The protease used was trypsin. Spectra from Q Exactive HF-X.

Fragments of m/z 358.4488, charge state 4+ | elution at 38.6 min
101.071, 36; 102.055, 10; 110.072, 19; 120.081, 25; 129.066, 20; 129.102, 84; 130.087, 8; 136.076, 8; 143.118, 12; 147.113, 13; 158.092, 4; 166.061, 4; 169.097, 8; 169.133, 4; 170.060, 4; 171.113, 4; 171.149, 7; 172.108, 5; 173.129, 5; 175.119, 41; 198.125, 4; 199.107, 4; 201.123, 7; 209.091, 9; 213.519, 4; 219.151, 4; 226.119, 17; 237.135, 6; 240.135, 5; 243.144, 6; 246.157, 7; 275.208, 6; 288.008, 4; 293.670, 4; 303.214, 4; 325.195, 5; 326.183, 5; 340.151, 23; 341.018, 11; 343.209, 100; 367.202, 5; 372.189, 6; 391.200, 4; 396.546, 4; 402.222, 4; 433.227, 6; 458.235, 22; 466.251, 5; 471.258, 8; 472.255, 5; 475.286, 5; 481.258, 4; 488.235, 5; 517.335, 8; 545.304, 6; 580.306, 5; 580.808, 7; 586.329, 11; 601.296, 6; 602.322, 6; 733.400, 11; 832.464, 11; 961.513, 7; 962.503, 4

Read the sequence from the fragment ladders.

The 4+ precursor ion, m/z 358.4488, has neutral mass 1429.766 Da.

y-ion ladder, read starting at the C-terminus, from H2O plus a proton (19.018):
y1 175.119: +156.101 = R
y2 246.157: +71.038 = A
y3 343.209: +97.052 = P
y4 458.235: +115.026 = D
y5 586.329: +128.094 = K
y6 733.400: +147.071 = F
y7 832.464: +99.064 = V
y8 961.513: +129.049 = E
MH+ exceeds the last y ion by 469.26, corresponding to unidentified residues

Reading, N- to C-terminus: [469.26 Da]EVFKDPAR (unresolved stretches are given as masses).

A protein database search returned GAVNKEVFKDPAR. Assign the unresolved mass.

469.26 Da is GAVNK, whose residues add up to 469.265.
Whole peptide: calculated 1429.768 Da, measured 1429.766.

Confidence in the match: 0.99
Interpreted peaks:
101.071  a2
102.055  imm. E
120.081  imm. F
129.066  b2
143.118  AV-CO internal
158.092  y1-NH3
169.097  PA internal
171.113  AV internal
172.108  y3++
175.119  y1
243.144  NK internal
246.157  y2
293.670  y5++
325.195  y3-H2O
326.183  y3-NH3
343.209  y3
367.202  y6++
372.189  NKE internal
391.200  FKD internal
458.235  y4
471.258  VNKE internal
472.255  y8-H2O++
481.258  y8++
545.304  y9++
586.329  y5
602.322  y10++
733.400  y6
832.464  y7
961.513  y8